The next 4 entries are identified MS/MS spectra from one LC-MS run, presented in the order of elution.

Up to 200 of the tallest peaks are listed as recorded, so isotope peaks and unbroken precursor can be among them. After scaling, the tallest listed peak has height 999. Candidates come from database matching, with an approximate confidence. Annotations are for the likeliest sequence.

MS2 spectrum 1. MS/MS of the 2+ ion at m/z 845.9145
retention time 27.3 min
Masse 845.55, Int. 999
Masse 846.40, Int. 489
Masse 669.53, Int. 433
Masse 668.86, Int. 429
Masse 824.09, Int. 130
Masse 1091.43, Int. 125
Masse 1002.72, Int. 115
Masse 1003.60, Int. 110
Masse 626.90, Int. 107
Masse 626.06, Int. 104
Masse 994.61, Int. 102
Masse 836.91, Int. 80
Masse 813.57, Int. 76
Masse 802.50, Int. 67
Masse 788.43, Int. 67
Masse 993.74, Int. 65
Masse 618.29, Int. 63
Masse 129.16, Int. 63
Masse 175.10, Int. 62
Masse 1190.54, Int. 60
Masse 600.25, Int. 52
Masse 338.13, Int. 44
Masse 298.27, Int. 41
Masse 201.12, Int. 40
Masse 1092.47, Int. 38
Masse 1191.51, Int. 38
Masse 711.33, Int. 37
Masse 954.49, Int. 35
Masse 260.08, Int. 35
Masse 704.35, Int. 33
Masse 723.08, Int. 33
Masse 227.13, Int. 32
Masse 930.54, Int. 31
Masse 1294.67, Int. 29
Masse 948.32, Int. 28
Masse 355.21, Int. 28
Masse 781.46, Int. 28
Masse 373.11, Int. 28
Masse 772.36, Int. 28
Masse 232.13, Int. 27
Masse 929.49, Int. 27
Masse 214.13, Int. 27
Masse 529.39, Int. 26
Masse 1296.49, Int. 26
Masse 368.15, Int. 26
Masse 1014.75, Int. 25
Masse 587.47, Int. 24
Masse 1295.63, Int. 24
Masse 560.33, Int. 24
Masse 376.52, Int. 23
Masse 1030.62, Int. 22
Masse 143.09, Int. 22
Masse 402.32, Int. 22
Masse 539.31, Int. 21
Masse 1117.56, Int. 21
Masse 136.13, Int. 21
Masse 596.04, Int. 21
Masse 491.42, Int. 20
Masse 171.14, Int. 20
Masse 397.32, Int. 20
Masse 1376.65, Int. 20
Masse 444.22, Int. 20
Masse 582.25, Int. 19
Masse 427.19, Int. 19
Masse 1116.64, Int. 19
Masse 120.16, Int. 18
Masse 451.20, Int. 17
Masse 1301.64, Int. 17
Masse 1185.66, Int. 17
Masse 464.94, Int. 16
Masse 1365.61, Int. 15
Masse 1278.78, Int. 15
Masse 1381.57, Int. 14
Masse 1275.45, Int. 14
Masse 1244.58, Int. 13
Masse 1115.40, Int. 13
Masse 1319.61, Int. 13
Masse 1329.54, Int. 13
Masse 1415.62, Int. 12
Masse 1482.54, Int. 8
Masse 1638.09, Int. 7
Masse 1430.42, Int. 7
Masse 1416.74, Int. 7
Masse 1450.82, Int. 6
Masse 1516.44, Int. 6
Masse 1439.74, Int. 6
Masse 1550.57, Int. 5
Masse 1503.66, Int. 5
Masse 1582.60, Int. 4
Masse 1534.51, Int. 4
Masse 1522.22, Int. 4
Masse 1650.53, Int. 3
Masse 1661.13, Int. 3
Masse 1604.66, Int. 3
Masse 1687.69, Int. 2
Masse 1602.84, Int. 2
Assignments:
175.10: y1 +R
338.13: y2 +Y
451.20: y3 +L
711.33: y5 +ME
954.49: y7 +QD
1091.43: y8 +H
1190.54: y9 +V
788.43: y13^2+
260.08: b3 +DGS
373.11: b4 +L
600.25: b6 +KV
1301.64: y10-NH3
355.21: b4-H2O
582.25: b6-H2O
232.13: a3
836.91: precursor-H2O^2+
136.13: imm(Y)
1092.47: y8 13C
1191.51: y9 13C
Leading candidate: DGSLKVHQDMELYR (0.99)
Cleavages seen: 10 of 13 | Order not fixed by the main ion series: G2-S3, Q8-D9, M10-E11

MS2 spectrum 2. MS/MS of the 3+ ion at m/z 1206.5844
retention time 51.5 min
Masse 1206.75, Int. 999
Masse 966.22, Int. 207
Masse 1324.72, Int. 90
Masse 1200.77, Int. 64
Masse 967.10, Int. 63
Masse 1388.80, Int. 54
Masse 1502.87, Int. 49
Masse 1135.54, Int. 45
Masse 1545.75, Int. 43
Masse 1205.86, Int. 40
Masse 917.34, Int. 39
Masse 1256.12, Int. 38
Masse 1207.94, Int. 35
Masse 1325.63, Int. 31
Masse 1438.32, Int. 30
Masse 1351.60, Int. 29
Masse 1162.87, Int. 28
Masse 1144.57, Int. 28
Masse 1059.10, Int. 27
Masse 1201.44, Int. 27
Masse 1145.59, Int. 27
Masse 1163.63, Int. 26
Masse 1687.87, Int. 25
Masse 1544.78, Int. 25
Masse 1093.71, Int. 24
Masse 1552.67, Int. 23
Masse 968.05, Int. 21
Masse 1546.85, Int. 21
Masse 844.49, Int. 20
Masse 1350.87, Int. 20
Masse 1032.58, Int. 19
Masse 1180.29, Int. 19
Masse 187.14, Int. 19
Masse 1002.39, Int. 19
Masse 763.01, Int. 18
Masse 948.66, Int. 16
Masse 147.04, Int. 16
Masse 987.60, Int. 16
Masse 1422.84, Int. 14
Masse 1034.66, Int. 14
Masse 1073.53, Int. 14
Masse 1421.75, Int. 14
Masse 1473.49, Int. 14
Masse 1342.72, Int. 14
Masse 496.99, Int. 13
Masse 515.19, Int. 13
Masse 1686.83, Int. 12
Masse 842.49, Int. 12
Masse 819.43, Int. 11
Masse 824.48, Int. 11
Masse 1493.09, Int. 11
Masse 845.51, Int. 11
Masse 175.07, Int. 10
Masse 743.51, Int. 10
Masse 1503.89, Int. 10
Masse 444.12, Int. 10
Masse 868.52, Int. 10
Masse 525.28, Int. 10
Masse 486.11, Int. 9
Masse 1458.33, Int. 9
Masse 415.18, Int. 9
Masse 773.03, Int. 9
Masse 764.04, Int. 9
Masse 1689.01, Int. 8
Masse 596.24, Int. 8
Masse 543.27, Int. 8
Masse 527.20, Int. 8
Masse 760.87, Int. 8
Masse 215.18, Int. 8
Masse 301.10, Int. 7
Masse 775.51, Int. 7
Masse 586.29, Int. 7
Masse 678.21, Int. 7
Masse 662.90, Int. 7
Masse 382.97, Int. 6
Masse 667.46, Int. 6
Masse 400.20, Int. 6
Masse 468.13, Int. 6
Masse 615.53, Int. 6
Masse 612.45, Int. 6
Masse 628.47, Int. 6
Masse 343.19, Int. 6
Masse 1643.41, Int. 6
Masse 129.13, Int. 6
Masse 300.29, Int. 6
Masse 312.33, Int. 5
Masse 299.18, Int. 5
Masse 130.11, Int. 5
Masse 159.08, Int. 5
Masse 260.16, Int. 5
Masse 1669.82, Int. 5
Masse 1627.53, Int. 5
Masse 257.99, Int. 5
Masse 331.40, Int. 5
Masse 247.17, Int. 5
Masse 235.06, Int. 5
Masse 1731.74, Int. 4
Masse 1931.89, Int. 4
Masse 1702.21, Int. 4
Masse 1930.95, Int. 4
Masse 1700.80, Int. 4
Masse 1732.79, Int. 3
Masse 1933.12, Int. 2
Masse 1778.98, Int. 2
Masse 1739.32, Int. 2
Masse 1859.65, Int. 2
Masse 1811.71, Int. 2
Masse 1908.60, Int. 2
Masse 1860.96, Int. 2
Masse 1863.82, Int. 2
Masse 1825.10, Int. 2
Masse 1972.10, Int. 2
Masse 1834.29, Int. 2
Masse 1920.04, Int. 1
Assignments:
175.07: y1 +R
917.34: y9
1032.58: y10 +D
948.66: y18^2+
1162.87: y22^2+
1256.12: y24^2+ +AD
1324.72: y25^2+ +H
1388.80: y26^2+ +K
1438.32: y27^2+ +V
1502.87: y28^2+ +E
1002.39: y28^3+
1552.67: y29^2+ +V
1059.10: y30^3+ +A
1135.54: y32^3+ +ND
215.18: b2 +TL
444.12: b4 +ND
515.19: b5 +A
743.51: b7 +VE
1351.60: b25^2+
1686.83: b32^2+
596.24: b6-H2O
824.48: b8-H2O
187.14: a2
301.10: a3
1200.77: precursor-H2O^3+
159.08: imm(W)
Leading candidate: TLNDAVEVKHADNTLTFGPRDGYADGWAQAGTAR (0.90)
Cleavages seen: 14 of 33 | Order not fixed by the main ion series: T1-L2, N3-D4, A11-D12, N13-T16, F17-A24, G26-T32

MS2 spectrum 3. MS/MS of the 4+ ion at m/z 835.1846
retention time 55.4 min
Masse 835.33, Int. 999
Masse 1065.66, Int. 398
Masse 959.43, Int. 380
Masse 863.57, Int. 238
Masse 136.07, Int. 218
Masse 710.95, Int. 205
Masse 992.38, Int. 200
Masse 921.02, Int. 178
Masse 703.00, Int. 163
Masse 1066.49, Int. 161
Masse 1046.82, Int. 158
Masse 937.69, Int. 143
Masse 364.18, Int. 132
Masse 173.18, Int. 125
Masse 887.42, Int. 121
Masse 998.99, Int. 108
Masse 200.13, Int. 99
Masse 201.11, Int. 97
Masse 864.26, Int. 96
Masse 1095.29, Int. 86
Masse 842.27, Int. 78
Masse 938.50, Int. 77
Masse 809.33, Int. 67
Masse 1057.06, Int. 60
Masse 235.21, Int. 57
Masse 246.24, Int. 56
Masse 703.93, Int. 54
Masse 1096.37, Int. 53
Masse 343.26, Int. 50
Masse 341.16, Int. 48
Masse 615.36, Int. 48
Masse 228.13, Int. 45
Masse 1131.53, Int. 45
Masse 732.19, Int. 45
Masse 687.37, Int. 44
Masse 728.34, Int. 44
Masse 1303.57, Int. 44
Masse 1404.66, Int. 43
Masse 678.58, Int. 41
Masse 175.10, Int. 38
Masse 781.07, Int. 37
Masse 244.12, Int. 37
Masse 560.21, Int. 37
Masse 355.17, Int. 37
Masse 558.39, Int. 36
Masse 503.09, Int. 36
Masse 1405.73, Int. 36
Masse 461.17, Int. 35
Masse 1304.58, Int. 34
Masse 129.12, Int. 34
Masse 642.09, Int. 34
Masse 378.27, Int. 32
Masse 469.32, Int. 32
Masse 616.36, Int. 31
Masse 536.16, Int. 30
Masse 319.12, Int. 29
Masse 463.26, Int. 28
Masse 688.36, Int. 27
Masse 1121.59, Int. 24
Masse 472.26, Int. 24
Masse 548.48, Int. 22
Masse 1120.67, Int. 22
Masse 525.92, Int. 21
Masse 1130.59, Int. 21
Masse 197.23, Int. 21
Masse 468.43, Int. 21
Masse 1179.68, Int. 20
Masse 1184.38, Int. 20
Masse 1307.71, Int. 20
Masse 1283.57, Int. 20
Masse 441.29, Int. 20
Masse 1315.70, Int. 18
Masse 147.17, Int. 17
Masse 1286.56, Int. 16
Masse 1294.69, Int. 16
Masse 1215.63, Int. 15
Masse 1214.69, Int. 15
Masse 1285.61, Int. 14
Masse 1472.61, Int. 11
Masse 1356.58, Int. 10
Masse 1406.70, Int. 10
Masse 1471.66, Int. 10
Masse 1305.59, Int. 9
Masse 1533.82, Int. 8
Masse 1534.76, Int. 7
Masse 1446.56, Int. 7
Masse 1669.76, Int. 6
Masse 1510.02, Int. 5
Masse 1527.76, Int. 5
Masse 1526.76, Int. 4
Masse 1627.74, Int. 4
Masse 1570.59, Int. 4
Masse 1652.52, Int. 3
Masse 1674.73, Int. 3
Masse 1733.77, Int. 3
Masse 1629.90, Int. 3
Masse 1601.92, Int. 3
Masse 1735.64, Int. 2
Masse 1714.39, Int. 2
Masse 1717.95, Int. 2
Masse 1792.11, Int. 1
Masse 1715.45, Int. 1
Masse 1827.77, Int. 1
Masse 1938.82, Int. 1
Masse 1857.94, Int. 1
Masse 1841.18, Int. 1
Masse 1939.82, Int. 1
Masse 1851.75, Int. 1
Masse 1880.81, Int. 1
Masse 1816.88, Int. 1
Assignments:
175.10: y1 +R
246.24: y2 +A
503.09: y4 +KE
687.37: y6 +AI
937.69: y8 +HL
469.32: y8^2+
525.92: y9^2+ +I
1307.71: y11 +EQ
1404.66: y12 +P
703.00: y12^2+
1533.82: y13 +E
1294.69: y22^2+
863.57: y22^3+
887.42: y23^3+ +A
921.02: y24^3+ +T
959.43: y25^3+ +D
992.38: y26^3+ +V
1046.82: y27^3+ +Y
364.18: b3 +SLY
463.26: b4 +V
228.13: y2-H2O
1057.06: y18-H2O^2+
1285.61: y22-H2O^2+
560.21: b5-H2O
173.18: a2
1179.68: a11
136.07: imm(Y)
938.50: y8 13C
1405.73: y12 13C
1534.76: y13 13C
Leading candidate: SLYVDTAPM(+15.99)RGQIQDIEPEQIHLAIKEAR (0.98)
Cleavages seen: 15 of 28 | Order not fixed by the main ion series: S1-L2, P8-I16, E19-Q20, H22-L23, A24-I25, K26-E27

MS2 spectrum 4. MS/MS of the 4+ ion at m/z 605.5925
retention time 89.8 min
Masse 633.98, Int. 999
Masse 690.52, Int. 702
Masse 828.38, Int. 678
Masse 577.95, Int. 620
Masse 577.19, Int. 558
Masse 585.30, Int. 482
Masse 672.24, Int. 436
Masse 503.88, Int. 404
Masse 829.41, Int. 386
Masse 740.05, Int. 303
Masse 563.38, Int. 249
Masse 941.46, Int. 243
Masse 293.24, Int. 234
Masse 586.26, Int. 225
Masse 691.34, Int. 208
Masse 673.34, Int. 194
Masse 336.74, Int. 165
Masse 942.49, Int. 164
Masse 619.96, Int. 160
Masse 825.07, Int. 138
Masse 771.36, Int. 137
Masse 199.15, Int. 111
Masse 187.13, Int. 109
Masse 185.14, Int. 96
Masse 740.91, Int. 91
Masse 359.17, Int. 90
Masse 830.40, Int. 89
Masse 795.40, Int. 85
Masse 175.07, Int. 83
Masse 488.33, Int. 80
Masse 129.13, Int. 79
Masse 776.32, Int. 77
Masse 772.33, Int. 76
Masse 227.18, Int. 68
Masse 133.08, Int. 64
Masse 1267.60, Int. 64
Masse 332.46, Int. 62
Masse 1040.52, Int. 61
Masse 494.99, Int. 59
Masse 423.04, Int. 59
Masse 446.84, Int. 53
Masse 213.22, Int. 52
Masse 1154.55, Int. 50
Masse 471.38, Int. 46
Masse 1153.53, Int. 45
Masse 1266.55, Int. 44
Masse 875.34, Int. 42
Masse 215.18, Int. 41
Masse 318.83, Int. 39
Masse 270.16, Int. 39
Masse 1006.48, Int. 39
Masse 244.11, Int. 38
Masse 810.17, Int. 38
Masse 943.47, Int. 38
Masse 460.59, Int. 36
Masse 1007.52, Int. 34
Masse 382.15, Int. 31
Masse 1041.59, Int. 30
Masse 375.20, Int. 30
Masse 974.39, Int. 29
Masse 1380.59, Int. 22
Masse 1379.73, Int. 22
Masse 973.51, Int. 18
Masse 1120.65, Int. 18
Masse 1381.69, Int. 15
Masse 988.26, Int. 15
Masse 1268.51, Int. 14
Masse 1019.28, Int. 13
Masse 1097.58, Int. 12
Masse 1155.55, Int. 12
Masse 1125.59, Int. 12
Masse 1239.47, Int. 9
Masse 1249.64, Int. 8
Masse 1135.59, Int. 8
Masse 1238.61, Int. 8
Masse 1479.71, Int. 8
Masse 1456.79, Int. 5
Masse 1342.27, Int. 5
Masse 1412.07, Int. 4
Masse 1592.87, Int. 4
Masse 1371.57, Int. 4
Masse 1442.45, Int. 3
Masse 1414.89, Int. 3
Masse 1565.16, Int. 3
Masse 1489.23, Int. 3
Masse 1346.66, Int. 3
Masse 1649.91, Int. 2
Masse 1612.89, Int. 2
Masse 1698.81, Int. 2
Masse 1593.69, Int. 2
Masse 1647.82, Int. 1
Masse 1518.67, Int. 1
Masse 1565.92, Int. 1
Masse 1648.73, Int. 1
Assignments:
175.07: y1 +R
359.17: y3 +IA
488.33: y4 +E
585.30: y5 +P
293.24: y5^2+
672.24: y6 +S
336.74: y6^2+
771.36: y7 +V
828.38: y8 +G
941.46: y9 +L
1040.52: y10 +V
382.15: b6^2+
446.84: b7^2+ +E
1006.48: b8 +N
503.88: b8^2+
1266.55: b10 +FL
1379.73: b11 +L
690.52: b11^2+
740.05: b12^2+ +V
825.07: b14^2+ +LG
875.34: b7-NH3
577.19: y11^2+ or b9^2+
633.98: y12^2+ or b10^2+
586.26: y5 13C
673.34: y6 13C
772.33: y7 13C
829.41: y8 13C
942.49: y9 13C
1041.59: y10 13C
1380.59: b11 13C
Leading candidate: ERHQIVENFLLVLGVSPEIAR (0.99)
Cleavages seen: 13 of 20 | Order not fixed by the main ion series: E1-V6, F9-L10, I19-A20

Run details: The digestion used trypsin. Instrument: Orbitrap Fusion, HCD. Low-resolution MS/MS; allow 0.5 m/z on fragment masses.